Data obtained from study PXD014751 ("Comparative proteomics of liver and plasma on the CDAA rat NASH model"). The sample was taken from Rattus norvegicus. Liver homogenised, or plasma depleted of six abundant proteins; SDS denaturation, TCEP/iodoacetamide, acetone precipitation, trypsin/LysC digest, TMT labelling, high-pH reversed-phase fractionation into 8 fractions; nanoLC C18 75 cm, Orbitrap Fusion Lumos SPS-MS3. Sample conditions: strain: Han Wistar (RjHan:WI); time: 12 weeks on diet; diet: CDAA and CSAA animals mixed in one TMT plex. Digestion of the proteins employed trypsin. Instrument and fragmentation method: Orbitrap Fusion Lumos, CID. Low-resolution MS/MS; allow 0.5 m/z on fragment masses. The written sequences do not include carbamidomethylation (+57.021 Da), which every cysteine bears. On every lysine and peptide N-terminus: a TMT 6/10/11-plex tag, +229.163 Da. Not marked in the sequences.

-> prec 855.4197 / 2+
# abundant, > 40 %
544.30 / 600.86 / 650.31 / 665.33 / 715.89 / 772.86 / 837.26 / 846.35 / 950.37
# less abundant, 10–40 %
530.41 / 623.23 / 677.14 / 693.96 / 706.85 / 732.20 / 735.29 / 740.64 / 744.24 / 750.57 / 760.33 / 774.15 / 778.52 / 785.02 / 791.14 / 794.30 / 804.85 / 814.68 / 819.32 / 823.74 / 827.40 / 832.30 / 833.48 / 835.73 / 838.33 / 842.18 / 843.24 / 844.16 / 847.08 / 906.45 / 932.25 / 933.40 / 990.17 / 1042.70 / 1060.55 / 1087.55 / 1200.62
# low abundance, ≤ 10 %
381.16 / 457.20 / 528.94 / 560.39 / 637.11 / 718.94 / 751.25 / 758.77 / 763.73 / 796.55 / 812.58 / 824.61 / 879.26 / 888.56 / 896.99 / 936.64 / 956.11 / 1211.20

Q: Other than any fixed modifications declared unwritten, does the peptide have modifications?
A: No reportable modification.

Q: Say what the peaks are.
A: y_4 381.16 | y_6 +LE 623.23 | y_7 +H 760.33 | y_11 1060.55 | b_4 650.31 | b_6 +GA 778.52 | b_8 +TA 950.37 | b_9 +H 1087.55 | b_9++ 544.30 | b_10 +L 1200.62 | b_10++ 600.86 | b_11++ +E 665.33 | b_12++ +T 715.89 | b_14++ +GG 772.86 | precursor-H2O++ 846.35

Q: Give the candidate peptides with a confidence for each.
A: FTGDGATAHLETGGF, probability 99%

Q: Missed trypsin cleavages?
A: There are none.